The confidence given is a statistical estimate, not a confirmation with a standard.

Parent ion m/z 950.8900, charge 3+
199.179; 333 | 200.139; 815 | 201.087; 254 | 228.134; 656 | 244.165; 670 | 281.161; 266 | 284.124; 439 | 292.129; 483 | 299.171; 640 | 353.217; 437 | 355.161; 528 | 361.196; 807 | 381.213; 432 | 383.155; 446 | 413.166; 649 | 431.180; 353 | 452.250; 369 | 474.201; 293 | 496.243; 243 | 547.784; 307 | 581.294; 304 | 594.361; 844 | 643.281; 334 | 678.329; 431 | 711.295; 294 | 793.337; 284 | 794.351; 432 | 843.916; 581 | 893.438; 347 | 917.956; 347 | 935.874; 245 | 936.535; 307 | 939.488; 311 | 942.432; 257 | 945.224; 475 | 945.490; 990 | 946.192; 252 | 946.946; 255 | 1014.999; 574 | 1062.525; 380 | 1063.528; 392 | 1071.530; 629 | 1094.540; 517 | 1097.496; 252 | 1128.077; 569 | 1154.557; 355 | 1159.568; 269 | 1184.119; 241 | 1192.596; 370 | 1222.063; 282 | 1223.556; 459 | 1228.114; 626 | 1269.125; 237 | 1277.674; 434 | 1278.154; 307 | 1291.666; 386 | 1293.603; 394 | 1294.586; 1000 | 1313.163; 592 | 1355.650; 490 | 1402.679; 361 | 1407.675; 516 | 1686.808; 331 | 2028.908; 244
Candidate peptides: unassigned

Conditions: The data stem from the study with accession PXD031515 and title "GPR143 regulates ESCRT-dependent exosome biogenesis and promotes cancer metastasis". The sample comes from Homo sapiens. Acquired on Q Exactive.